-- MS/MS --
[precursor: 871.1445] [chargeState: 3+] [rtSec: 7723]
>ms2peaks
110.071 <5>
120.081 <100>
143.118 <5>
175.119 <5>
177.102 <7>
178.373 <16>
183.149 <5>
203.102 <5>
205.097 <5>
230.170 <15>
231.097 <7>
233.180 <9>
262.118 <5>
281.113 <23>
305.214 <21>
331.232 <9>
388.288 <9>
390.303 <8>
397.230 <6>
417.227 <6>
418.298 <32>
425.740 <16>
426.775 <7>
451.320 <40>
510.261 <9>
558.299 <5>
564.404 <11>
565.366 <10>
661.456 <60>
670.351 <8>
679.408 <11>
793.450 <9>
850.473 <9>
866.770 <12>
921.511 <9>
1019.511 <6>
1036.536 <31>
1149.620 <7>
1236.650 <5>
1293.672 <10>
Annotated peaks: y1 at 451.320; y2 at 564.404; y3 at 661.456; y3^2 at 331.232; b1 at 418.298; b2 at 565.366; b3 at 679.408; b4 at 793.450; b5 at 850.473; b6 at 921.511; b7 at 1036.536; b8 at 1149.620; b9 at 1236.650; b10 at 1293.672; b7-17 at 1019.511; a1 at 390.303; TE-28 internal at 203.102; TE internal at 231.097; FN internal at 262.118; immonium F at 120.081; whole tag at 305.214
Plausible peptides:
#1 [TMTpro]-IFNNGADLSGITEENAPLK[TMTpro]	very high
Modifications: a TMTpro tag on the N-terminus and a TMTpro tag on K19 | Elemental formula: C103[13C]14H189N25[15N]4O37 | Matched intensity: 70% | Order not shown by the fragments: I11-A16

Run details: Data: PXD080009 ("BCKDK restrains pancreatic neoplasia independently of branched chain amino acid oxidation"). Organism: Mus musculus. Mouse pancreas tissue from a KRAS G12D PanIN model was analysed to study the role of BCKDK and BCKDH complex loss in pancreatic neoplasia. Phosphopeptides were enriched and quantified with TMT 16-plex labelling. The sample: material: pancreas tissue; extract: phosphopeptide enrichment (Fe-NTA). The proteins were cleaved with trypsin. Spectra were acquired by HCD fragmentation; the instrument was Orbitrap Fusion Lumos.